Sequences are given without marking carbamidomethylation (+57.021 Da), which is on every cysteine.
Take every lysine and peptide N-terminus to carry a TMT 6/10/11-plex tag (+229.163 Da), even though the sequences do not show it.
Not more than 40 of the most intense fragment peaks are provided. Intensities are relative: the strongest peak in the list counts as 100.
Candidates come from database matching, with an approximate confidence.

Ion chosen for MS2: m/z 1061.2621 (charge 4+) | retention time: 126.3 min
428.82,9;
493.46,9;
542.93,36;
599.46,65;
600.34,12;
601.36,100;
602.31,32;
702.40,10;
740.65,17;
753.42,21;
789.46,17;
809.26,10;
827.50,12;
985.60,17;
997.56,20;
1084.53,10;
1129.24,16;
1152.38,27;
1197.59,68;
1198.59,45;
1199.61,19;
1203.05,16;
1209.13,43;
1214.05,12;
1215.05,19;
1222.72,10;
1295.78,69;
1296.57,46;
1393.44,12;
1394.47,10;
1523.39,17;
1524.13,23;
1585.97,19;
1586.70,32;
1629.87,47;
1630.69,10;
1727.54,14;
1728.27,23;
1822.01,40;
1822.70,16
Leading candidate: THLCDVEIPGQGPM[Oxidation]CESNSTMPGPSLESPVSTPAGK (prob. 0.50); else THLCDVEIPGQGPMCESNSTM[Oxidation]PGPSLESPVSTPAGK (prob. 0.40)
The doubt is over which residue is modified.
From protein: Deaminated glutathione amidase (NIT1, Q86X76) | Protein positions: 162-197 | Organism: Homo sapiens | Observed mass: 4241.019 Da
Marked peaks (top candidate): 601.36 = y4, 1295.78 = b21++, 1197.59 = b8, 599.46 = b8++, 1198.59 = b8 13C, 542.93 = b7++, 602.31 = y4 13C, 1585.97 = b27++, 1523.39 = y28++, 789.46 = y6, 985.60 = y8, 740.65 = b11++, 1727.54 = b30++, 702.40 = y5, 1084.53 = b7, 1222.72 = y22-H2O++, 428.82 = b5++, 493.46 = y8++

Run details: Taxon: Homo sapiens. Recorded for this sample: run type: fraction series; strain: Jurkat; material: cells; health: T-cell acute lymphoblastic leukemia cell line; time: 4 hours; tmt channels: vehicle (DMSO) x3, ALV1 1 µM, ALV2 1 µM; fraction: 4. Digestion was done with trypsin. Fragmentation by CID; spectra measured on Orbitrap Fusion Lumos. Fragment tolerance: 0.5 m/z.